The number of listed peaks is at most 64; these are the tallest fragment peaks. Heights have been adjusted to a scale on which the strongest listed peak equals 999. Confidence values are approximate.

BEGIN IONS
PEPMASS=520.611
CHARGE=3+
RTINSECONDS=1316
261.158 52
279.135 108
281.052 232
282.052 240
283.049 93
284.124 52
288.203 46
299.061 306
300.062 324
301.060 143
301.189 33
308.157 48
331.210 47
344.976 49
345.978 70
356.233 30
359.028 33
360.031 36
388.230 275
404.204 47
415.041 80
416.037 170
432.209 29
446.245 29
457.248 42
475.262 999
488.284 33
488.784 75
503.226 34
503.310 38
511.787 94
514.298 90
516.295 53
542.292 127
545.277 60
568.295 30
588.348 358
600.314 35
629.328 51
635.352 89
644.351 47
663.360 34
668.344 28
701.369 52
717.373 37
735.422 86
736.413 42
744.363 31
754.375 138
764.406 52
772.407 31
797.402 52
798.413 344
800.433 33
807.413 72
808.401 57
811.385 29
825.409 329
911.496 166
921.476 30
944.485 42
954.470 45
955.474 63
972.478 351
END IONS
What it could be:
#1 KNLGEPDAFISGVGR - 99%
Modified residues: none
Cleavages seen: 9 of 14
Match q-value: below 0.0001
Species: Myxococcus xanthus
Precursor neutral mass: 1558.811 Da
Interpreted peaks: y5 = 475.262, y6 = 588.348, b9 = 972.478, b8 = 825.409, y4 = 388.230, b7 = 754.375, b5 = 542.292, a5 = 514.298, y7 = 735.422, int. FI = 261.158, int. GEP = 284.124, b8-H2O++ = 404.204, y3 = 331.210, b9-H2O = 954.470, a9 = 944.485, y5-H2O = 457.248, y9 = 921.476, b3 = 356.233

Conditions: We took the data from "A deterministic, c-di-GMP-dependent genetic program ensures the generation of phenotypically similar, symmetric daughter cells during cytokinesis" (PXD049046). Organism of origin: Myxococcus xanthus. Recorded for this sample: material: cells; treatment: biotin 100 µM and cephalexin 35 µg/ml; time: 4 h; medium: 1% CTT liquid medium; extract: streptavidin enrichment of biotinylated proteins, on-bead tryptic digest. Digestion was done with trypsin. Acquisition details: instrument Orbitrap Exploris 480, fragmentation HCD.